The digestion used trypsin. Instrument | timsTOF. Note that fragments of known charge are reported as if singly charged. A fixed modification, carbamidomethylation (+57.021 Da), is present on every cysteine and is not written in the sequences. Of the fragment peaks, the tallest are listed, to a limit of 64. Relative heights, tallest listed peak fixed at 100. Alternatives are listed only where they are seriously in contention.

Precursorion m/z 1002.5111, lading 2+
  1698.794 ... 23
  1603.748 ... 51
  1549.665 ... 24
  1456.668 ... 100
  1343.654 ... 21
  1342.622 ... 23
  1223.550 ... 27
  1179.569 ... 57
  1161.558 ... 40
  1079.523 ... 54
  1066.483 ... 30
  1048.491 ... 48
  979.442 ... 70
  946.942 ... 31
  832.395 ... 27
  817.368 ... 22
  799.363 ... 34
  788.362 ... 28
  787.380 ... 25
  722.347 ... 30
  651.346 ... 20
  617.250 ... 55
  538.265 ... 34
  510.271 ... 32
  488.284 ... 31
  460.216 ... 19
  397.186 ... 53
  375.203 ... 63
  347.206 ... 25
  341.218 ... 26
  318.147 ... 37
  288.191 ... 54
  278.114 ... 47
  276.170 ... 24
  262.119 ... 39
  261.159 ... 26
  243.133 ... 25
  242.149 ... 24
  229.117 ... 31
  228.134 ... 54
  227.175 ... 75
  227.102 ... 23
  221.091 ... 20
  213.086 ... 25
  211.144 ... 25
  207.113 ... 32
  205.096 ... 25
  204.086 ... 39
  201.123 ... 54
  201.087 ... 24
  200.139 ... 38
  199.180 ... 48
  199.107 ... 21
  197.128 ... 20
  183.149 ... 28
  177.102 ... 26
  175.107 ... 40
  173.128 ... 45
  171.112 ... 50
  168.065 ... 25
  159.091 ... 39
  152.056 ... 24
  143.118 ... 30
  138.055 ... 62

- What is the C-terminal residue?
  Valine (V)

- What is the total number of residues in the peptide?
  It has 19 residues.

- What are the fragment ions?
  y2 +GV = 175.107, y3 +L = 288.191, b6 = 722.347, b9 +GAE = 979.442, b10 +S = 1066.483, b11 +I = 1179.569, b12 +Y = 1342.622, b14 +GG = 1456.668, b15 +F = 1603.748, b8-18 = 832.395, b11-18 = 1161.558, b16-18 = 1698.794, a2 = 207.113, internal-GGF = 262.119, internal-YGG = 278.114, internal-GGFL = 375.203, internal-PDFGAE = 617.250

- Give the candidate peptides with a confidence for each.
  SFKPDFGAESIYGGFLLGV
Match probability: 99%
Could also be: nothing close

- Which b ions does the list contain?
  b6, b9, b10, b11, b12, b14 and b15.

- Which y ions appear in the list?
  y2 and y3.

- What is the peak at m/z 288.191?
  m/z 288.191 is identified as y3, representing the last 3 residues (LGV), charge 1+.

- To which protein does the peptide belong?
  Coatomer subunit beta' (Copb2, O55029), residues 423 to 441.